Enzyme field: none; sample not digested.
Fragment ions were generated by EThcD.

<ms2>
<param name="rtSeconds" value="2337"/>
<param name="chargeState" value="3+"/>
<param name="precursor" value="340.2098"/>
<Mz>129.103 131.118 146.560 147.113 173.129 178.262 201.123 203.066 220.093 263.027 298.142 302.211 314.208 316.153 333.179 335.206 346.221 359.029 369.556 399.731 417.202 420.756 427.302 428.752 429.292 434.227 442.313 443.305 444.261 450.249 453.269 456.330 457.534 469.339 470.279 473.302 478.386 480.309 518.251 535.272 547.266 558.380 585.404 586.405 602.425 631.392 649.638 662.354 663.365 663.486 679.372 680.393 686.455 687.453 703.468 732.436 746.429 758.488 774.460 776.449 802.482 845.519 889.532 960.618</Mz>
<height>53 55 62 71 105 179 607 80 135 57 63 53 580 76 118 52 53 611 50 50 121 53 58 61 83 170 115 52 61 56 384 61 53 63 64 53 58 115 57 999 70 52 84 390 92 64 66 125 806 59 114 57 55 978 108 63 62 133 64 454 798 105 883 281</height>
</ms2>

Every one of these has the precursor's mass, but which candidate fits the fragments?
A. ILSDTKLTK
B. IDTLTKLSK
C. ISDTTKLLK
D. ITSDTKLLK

Pick C, ISDTTKLLK.

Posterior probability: 0.99
Peak assignments: y1-H2O = 129.103, c1 = 131.118, y1 = 147.113, a2 = 173.129, b2 = 201.123, internal SD = 203.066, b3-H2O = 298.142, b3 = 316.153, c3 = 333.179, b4 = 417.202, c4 = 434.227, y8-H2O²⁺ = 444.261, y8²⁺ = 453.269, b5 = 518.251, c5 = 535.272, y5-NH3 = 585.404, z5 = 586.405, y5 = 602.425, c6 = 663.365, y6-NH3 = 686.455, z6 = 687.453, y6 = 703.468, c7 = 776.449, z7 = 802.482, c8 = 889.532